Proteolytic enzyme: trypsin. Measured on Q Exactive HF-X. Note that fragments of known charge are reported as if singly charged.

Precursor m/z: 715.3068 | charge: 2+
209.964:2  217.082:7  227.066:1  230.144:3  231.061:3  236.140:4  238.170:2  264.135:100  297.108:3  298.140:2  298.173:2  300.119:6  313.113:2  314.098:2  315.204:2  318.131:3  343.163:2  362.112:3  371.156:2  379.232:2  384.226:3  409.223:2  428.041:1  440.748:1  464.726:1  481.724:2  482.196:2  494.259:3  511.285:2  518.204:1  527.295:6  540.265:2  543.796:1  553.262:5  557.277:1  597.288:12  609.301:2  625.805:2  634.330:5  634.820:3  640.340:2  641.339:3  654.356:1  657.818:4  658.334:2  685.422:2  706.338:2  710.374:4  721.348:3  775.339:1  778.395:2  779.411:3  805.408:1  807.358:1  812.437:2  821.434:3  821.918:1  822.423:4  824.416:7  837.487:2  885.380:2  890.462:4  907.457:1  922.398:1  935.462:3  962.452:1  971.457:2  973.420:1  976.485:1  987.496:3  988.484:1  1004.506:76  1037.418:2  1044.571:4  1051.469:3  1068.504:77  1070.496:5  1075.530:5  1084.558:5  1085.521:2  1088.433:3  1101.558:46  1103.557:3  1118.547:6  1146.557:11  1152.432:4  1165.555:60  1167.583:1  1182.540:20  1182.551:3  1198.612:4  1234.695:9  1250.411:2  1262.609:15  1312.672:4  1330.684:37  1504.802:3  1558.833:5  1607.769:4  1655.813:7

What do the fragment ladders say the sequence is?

The 2+ precursor at m/z 715.3068 corresponds to a neutral mass of 1428.599 Da.

The y series goes from the C-terminus, and its starting value is water plus a proton (19.018):
y? 409.223: +390.205 = a stretch of undetermined residues
y? 540.265: +131.042 = M
y? 597.288: +57.023 = G
y? 710.374: +113.086 = L/I
y? 824.416: +114.042 = N
y? 971.457: +147.041 = M(+15.99)
y? 1068.504: +97.047 = P
y? 1165.555: +97.051 = P
y? 1262.609: +97.054 = P
From the final y ion to the whole peptide (MH+): 167.00 = S(+79.97)

That gives S[Phospho]PPPM[Oxidation]NLGM<390.205>; these steps do not settle the rest. L is written for L/I.

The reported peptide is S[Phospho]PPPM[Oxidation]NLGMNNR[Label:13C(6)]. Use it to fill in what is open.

- NNR[Label:13C(6)]: calculated 390.207, observed 390.205
The peptide's calculated mass is 1428.599 Da.

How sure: firm
Fragment ions:
m/z 264.135: b_3-H3PO4
m/z 362.112: b_3
m/z 409.223: y_3
m/z 540.265: y_4
m/z 597.288: y_5
m/z 710.374: y_6
m/z 824.416: y_7
m/z 907.457: y_8-CH4SO
m/z 971.457: y_8
m/z 1004.506: y_9-CH4SO
m/z 1051.469: y_9-NH3
m/z 1068.504: y_9
m/z 1101.558: y_10-CH4SO
m/z 1165.555: y_10
m/z 1198.612: y_11-CH4SO
m/z 1262.609: y_11